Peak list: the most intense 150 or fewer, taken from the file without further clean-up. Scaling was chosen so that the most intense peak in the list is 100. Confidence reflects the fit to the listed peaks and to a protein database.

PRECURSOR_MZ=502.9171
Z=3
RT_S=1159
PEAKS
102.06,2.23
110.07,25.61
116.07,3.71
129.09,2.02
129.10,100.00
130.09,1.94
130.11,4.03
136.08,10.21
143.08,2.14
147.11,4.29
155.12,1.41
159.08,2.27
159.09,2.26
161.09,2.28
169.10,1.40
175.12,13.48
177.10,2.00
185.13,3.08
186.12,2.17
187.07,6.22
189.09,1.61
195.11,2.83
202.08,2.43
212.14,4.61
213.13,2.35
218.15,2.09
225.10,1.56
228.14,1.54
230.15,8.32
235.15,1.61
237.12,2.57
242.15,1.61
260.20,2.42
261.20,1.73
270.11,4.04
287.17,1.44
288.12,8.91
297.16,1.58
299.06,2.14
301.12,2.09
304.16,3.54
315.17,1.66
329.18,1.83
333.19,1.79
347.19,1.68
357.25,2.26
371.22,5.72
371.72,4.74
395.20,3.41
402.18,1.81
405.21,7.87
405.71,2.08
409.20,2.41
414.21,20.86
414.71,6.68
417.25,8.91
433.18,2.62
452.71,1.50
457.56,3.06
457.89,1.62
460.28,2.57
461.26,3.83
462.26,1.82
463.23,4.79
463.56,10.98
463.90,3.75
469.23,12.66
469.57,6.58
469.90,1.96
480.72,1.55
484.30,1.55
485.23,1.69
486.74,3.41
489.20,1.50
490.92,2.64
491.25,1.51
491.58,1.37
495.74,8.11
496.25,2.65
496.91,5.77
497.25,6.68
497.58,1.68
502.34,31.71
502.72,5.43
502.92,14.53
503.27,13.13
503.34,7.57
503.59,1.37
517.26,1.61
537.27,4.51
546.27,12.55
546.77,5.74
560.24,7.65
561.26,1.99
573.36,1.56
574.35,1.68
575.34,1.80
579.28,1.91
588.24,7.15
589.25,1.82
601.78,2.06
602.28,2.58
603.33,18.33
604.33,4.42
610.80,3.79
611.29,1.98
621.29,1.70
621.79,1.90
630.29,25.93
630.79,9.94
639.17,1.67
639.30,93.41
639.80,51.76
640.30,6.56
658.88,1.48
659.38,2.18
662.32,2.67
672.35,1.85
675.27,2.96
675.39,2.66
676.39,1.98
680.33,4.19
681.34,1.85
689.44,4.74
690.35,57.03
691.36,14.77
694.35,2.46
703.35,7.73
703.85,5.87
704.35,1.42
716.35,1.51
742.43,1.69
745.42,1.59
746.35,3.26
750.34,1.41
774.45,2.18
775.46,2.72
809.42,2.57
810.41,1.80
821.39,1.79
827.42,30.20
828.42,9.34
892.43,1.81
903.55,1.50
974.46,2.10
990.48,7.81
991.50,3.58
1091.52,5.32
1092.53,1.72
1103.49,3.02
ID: TKGETYHSWLER (prob. 99%)
Modifications: none
Calculated monoisotopic mass: 1505.7263 Da
Bond coverage: 11 of 11
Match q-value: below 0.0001
Source protein: cytochrome-c oxidase (Celly_2050, F0RE97)
Protein positions: 482-493
Taxon: Cellulophaga lytica
Residues whose order the peaks leave open: none
Ions assigned: 175.12 -> y_1, 304.16 -> y_2, 417.25 -> y_3, 603.33 -> y_4, 690.35 -> y_5, 827.42 -> y_6, 414.21 -> y_6^2, 990.48 -> y_7, 495.74 -> y_7^2, 1091.52 -> y_8, 546.27 -> y_8^2, 639.30 -> y_10^2, 703.35 -> y_11^2, 469.23 -> y_11^3, 230.15 -> b_2, 287.17 -> b_3, 517.26 -> b_5, 680.33 -> b_6, 409.20 -> b_7^2, 452.71 -> b_8^2, 672.35 -> y_5-H2O, 405.21 -> y_6-H2O^2, 486.74 -> y_7-H2O^2, 537.27 -> y_8-H2O^2, 601.78 -> y_9-H2O^2, 630.29 -> y_10-H2O^2, 212.14 -> b_2-H2O, 213.13 -> b_2-NH3, 662.32 -> b_6-H2O, 496.91 -> parent-H2O^3, 502.92 -> parent^3, 159.08 -> internal GE-CO, 186.12 -> internal KG, 187.07 -> internal GE, 225.10 -> internal HS, 270.11 -> internal GET-H2O, 288.12 -> internal GET, 102.06 -> Imm-E, 110.07 -> Imm-H, 136.08 -> Imm-Y, 159.09 -> Imm-W, 405.71 -> y_6-H2O^2 M+1, 414.71 -> y_6^2 M+1, 469.57 -> y_11^3 M+1, 469.90 -> y_11^3 M+2, 496.25 -> y_7^2 M+1, 497.25 -> parent-H2O^3 M+1, 497.58 -> parent-H2O^3 M+2, 546.77 -> y_8^2 M+1, 602.28 -> y_9-H2O^2 M+1, 604.33 -> y_4 M+1, 630.79 -> y_10-H2O^2 M+1, 639.80 -> y_10^2 M+1, 640.30 -> y_10^2 M+2, 691.36 -> y_5 M+1, 703.85 -> y_11^2 M+1, 704.35 -> y_11^2 M+2, 828.42 -> y_6 M+1, 1092.53 -> y_8 M+1

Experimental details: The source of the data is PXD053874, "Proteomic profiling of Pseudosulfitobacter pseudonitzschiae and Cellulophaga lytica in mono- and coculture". The study's record names Cellulophaga lytica and Pseudosulfitobacter pseudonitzschiae. Sample conditions: material: cells from agar colonies; medium: RMAR agar (1.2% agar). Protein digestion was performed with trypsin. Acquisition details: instrument Orbitrap Exploris 480, fragmentation HCD.